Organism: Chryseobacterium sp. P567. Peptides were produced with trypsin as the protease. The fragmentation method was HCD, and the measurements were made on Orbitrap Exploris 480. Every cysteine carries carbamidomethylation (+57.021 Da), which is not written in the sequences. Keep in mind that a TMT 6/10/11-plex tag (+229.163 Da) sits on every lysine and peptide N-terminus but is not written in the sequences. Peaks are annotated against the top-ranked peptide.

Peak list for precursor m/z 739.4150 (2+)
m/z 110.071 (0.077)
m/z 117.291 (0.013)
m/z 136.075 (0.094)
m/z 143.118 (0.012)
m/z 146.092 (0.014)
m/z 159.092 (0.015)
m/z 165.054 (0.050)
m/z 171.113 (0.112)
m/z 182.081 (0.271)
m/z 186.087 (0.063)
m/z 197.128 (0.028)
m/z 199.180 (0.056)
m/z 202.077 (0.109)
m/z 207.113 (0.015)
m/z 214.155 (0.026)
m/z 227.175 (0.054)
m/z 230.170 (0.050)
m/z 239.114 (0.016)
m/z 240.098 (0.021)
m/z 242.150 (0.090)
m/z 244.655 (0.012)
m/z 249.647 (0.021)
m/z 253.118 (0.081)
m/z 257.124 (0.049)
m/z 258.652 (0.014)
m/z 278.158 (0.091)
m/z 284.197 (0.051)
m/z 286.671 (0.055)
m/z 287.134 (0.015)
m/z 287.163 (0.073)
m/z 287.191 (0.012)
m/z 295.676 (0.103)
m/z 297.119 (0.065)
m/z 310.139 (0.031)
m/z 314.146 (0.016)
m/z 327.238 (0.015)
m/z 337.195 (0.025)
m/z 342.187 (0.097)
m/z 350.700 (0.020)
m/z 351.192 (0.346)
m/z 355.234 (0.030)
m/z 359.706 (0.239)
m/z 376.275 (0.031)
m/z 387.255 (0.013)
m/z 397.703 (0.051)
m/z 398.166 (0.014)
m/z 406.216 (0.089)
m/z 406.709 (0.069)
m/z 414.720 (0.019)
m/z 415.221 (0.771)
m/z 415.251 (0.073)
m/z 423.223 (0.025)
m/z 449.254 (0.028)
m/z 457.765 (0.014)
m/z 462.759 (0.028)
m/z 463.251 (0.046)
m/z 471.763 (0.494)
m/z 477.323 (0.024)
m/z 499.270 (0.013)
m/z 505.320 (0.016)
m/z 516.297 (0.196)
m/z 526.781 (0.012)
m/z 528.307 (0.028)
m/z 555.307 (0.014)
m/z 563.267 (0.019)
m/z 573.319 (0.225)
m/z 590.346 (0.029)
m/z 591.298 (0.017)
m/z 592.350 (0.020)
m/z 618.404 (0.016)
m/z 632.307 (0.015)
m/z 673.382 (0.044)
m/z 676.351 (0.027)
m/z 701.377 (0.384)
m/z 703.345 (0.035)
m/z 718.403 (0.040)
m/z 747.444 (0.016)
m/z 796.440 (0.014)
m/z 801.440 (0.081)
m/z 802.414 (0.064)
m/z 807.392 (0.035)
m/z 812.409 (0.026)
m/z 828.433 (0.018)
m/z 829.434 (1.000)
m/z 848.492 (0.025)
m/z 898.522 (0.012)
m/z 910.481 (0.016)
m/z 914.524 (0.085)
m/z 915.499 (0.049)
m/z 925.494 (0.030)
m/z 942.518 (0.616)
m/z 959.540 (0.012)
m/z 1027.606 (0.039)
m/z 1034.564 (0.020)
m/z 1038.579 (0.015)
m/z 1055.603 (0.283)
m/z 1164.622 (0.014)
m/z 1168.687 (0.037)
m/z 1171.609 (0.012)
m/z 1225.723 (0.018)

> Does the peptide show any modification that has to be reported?
No, there is none to report.

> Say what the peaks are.
182.081: y1
253.118: y2
310.139: y3
423.223: y4
287.191: b1
415.251: b2
516.297: b3
573.319: b4
701.377: b5
829.434: b6
942.518: b7
1055.603: b8
1168.687: b9
499.270: b3-NH3
555.307: b4-H2O
812.409: b6-NH3
925.494: b7-NH3
1038.579: b8-NH3
387.255: a2
673.382: a5
801.440: a6
914.524: a7
1027.606: a8
143.118: int LG-CO
171.113: int LG
186.087: int GQ
199.180: int LL-CO
214.155: int QL-CO
227.175: int LL
242.150: int QL
257.124: int QQ
284.197: int LLG
287.134: int QTG
314.146: int GQQ
355.234: int QLL
136.075: Imm-Y
230.170: cleaved tag

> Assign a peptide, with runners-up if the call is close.
GQTGQQLLLGAY (confident)